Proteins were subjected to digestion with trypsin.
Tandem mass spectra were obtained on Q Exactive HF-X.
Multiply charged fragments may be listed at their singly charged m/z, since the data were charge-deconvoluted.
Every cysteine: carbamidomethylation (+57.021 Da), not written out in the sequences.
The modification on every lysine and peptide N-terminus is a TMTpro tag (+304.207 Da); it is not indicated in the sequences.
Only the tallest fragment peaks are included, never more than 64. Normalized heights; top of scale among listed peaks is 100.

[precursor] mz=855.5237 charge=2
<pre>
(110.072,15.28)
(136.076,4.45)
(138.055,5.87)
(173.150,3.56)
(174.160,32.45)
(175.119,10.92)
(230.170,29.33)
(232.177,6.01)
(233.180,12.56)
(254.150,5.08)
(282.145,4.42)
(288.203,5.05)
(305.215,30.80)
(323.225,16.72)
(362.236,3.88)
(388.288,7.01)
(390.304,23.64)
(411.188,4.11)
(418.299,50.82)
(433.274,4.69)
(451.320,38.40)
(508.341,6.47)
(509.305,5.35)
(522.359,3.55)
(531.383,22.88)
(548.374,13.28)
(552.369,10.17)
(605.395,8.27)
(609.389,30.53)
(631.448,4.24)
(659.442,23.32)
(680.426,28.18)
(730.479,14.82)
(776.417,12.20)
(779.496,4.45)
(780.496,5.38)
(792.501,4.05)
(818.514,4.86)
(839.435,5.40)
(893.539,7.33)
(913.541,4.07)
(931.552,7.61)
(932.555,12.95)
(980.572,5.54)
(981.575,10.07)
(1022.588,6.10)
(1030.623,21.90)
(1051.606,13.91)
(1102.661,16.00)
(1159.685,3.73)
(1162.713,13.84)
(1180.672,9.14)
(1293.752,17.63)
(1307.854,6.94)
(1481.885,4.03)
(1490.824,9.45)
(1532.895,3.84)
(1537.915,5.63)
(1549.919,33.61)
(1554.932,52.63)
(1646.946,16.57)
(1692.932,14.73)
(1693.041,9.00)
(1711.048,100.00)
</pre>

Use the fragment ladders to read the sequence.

Precursor at m/z 855.5237 and 2+, hence neutral mass 1709.033 Da.

y series, reading in from the C-terminus, initial value water plus a proton (19.018):
y1 451.320: +432.302 = K(+304.21)
y2 552.369: +101.049 = T
y3 609.389: +57.020 = G
y4 680.426: +71.037 = A
y5 779.496: +99.070 = V
y6 893.539: +114.043 = N
y7 980.572: +87.033 = S
y8 1051.606: +71.034 = A
Last y ion to MH+: 658.43 = a gap (residues unknown)

Series: b; read from: N-terminus; start: a proton (1.007):
b1 418.299: +417.292 = L/I with the terminal +304.21
b2 531.383: +113.084 = L/I
b3 659.442: +128.059 = Q
b4 730.479: +71.037 = A
b6 931.552: +201.073 = a gap, perhaps N + S
b7 1030.623: +99.071 = V

Matched peptide: ILQASNVAGTK. Calculated mass: 1709.033 Da. The ladders do not distinguish L from I.

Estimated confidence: 99%
Peak labels: 451.320 y1; 552.369 y2; 609.389 y3; 680.426 y4; 779.496 y5; 893.539 y6; 980.572 y7; 1051.606 y8; 418.299 b1; 531.383 b2; 659.442 b3; 730.479 b4; 931.552 b6; 1030.623 b7; 913.541 b6-18; 390.304 a1; 631.448 a3; 305.215 intact tag